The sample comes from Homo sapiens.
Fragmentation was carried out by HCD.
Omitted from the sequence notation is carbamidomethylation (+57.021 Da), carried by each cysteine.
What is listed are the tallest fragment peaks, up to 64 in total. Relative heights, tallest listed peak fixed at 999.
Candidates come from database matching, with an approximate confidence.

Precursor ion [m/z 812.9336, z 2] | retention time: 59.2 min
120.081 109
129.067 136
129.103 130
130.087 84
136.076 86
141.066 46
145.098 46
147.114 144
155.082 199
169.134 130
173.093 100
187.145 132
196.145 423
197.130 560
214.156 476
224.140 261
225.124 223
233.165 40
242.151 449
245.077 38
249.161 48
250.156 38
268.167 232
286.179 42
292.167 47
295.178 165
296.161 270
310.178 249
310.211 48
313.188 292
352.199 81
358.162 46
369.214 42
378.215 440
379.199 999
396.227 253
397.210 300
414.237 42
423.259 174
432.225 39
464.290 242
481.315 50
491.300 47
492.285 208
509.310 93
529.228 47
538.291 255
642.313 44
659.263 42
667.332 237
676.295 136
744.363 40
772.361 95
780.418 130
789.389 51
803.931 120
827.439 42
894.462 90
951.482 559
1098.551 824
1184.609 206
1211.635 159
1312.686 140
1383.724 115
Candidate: QLATIFGNIEDIYK [almost certain, 99%]
Modified residues: none | Molecular formula: C75H117N17O23 | Mass error: +1.1 ppm | Intensity explained: 64% | Bond coverage: 12 of 13 | Species: Homo sapiens | Order taken from the database: Q1-L2
Peak assignments:
y1	147.114
y2	310.178
y3	423.259
y4	538.291
y5	667.332
y6	780.418
y7	894.462
y8	951.482
y9	1098.551
y10	1211.635
y11	1312.686
y12	1383.724
b2	242.151
b3	313.188
b4	414.237
y1-18	129.103
y1-17	130.087
y2-18	292.167
b2-18	224.140
b2-17	225.124
b3-18	295.178
b3-17	296.161
b4-18	396.227
b4-17	397.210
b5-18	509.310
b8-18	827.439
b11-18	1184.609
a2	214.156
precursor-18^2+	803.931
internal-AT-28	145.098
internal-AT-18	155.082
internal-AT	173.093
internal-ED	245.077
internal-LAT-18	268.167
internal-LAT	286.179
internal-IED	358.162
internal-IFGN	432.225
imm F	120.081
imm Y	136.076